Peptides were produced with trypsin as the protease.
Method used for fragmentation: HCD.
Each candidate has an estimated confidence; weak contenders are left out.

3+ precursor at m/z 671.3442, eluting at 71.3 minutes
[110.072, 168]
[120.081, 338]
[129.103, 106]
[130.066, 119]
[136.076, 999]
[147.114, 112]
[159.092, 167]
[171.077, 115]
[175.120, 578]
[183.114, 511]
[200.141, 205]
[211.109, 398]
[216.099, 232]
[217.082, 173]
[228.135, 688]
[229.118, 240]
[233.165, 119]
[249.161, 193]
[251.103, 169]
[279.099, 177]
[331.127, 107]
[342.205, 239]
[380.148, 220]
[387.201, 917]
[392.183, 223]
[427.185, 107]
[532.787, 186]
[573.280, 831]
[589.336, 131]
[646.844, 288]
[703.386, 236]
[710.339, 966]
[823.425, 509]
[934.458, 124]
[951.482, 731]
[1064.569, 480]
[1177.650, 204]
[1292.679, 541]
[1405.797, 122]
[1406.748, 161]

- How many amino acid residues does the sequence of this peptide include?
  Peptide length = 16 residues.

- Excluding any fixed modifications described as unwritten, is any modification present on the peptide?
  None to report.

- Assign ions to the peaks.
  175.120 y1 +R, 387.201 y3 +PD, 573.280 y4 +W, 710.339 y5 +H, 823.425 y6 +I, 951.482 y7 +Q, 1064.569 y8 +L, 532.787 y8++, 1177.650 y9 +L, 589.336 y9++, 1292.679 y10 +D, 646.844 y10++, 703.386 y11++ +I, 228.135 b2 +LN, 934.458 y7-NH3, 211.109 b2-NH3, 427.185 b4-NH3, 200.141 a2, 216.099 int NT, 217.082 int TD, 229.118 int ID, 251.103 int DY-CO, 279.099 int DY, 331.127 int NTD, 342.205 int IDL, 380.148 int TDY, 392.183 int DYI, 110.072 imm. H, 136.076 imm. Y, 159.092 imm. W

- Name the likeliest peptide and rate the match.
  1. LNTDYIDLLQIHWPDR (very strong)

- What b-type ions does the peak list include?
  b2.

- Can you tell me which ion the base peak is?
  m/z 136.076 corresponds to imm. Y, i.e. the immonium ion of tyrosine.